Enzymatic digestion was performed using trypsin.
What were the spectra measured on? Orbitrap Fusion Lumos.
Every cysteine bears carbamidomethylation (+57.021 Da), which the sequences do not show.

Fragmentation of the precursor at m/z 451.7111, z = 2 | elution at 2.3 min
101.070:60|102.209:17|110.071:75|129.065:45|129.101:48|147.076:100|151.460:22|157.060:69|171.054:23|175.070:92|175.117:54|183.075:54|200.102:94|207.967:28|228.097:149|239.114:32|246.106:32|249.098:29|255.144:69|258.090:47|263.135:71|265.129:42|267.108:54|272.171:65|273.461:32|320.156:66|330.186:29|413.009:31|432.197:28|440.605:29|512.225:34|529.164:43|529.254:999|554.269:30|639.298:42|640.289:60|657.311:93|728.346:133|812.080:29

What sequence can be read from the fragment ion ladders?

For precursor m/z 451.7111 and charge 2+: neutral mass 901.408 Da.

y ions, from the C-terminus, starting at water plus a proton (19.018):
y1 175.117: +156.099 = R
y2 272.171: +97.054 = P
y3 432.197: +160.026 = C(+57.02)
y4 529.254: +97.057 = P
y5 657.311: +128.057 = Q
y6 728.346: +71.035 = A
Beyond the last y ion, up to the whole peptide (MH+): 174.07 = a gap consistent with S + S

b ions, from the N-terminus, starting at a proton (1.007):
b2 175.070: +174.063 = a gap consistent with S + S
b3 246.106: +71.036 = A

Putting the steps together: <gap 174.063>AQPCPR. This is not a full sequence.

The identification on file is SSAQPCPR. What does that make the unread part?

174.063 Da is SS, whose residues add up to 174.064.
The whole peptide comes to 901.408 Da, against 901.408 measured.

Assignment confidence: secure
Fragment assignments: 101.070 -> Imm-Q; 147.076 -> a(2); 157.060 -> b(2)-H2O; 175.070 -> b(2); 175.117 -> y(1); 200.102 -> internal-AQ; 228.097 -> b(3)-H2O; 246.106 -> b(3); 255.144 -> y(2)-NH3; 258.090 -> internal-PC; 265.129 -> y(4) 2+; 272.171 -> y(2); 432.197 -> y(3); 512.225 -> y(4)-NH3; 529.254 -> y(4); 640.289 -> y(5)-NH3; 657.311 -> y(5); 728.346 -> y(6)